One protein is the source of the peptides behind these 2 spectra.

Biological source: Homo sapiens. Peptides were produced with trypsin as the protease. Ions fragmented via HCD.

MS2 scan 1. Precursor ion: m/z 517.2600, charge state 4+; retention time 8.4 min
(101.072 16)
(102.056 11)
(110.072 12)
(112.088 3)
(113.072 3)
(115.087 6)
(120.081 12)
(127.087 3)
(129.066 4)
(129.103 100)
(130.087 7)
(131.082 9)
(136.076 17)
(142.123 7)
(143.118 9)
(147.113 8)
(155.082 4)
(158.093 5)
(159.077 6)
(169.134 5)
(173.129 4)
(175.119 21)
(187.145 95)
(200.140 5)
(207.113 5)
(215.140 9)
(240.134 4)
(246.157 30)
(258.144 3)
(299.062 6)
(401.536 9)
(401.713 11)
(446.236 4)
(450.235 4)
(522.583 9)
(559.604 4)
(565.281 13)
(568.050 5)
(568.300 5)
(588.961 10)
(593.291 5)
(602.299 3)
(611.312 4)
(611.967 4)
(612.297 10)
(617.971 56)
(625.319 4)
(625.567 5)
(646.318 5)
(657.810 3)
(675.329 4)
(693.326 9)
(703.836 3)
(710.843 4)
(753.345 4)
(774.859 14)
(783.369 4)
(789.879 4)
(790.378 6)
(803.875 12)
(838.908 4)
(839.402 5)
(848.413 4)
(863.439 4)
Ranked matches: {"TISAKYAEERDRAEAEAR": "99%"}
Peak assignments: {"102.056": "Imm-E", "112.088": "Imm-R-NH3", "131.082": "internal-SA-CO", "136.076": "Imm-Y", "158.093": "y1-NH3+", "159.077": "internal-SA", "175.119": "y1+", "187.145": "a2+", "200.140": "internal-AK", "215.140": "b2+", "246.157": "y2+", "401.536": "y10+++", "401.713": "y7++", "446.236": "y4+", "450.235": "internal-SAKY", "522.583": "y13+++", "565.281": "y14+++", "588.961": "y15+++", "593.291": "y10-NH3++", "617.971": "y16+++", "646.318": "y6+", "657.810": "y11-NH3++", "693.326": "y12-NH3++", "774.859": "y13-NH3++", "783.369": "y13++", "838.908": "y14-NH3++"}

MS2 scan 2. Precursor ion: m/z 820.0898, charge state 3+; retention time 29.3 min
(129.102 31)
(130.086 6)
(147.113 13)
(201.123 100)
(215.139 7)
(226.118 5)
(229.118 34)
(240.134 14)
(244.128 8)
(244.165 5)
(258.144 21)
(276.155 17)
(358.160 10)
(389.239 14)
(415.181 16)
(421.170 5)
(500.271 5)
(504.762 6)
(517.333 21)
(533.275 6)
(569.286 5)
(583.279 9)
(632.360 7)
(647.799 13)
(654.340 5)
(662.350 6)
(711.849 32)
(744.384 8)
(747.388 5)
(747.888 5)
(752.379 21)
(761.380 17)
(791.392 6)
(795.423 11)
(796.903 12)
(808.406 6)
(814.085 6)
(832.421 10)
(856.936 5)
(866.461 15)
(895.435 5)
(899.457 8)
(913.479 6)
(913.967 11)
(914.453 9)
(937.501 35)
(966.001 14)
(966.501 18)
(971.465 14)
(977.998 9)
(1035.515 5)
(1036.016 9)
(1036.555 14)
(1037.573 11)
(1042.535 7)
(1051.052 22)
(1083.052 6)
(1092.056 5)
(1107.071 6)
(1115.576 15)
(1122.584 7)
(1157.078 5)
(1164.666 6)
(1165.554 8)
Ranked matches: {"DLEGLSQRHEEKVAAYDKLEK": "99%"}
Peak assignments: {"129.102": "y1-H2O+", "130.086": "y1-NH3+", "147.113": "y1+", "201.123": "a2+", "229.118": "b2+", "244.128": "internal-DK", "258.144": "y2-H2O+", "276.155": "y2+", "358.160": "b3+", "389.239": "y3+", "415.181": "b4+", "421.170": "internal-AAYD", "517.333": "y4+", "583.279": "b10++", "632.360": "y5+", "647.799": "b11++", "711.849": "b12++", "752.379": "b13-H2O++", "761.380": "b13++", "795.423": "y6+", "796.903": "b14++", "814.085": "p-H2O+++", "832.421": "b15++", "866.461": "y7+", "899.457": "b8+", "913.479": "y15-H2O++", "937.501": "y8+", "966.001": "y16++", "966.501": "y16++ isotope", "971.465": "b17++", "1035.515": "b18++", "1036.016": "b18++ isotope", "1036.555": "y9+", "1042.535": "y18-NH3++", "1051.052": "y18++", "1083.052": "b19-H2O++", "1092.056": "b19++", "1107.071": "y19-NH3++", "1115.576": "y19++", "1164.666": "y10+", "1165.554": "b10+"}

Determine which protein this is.
Myosin-9 (MYH9, P35579).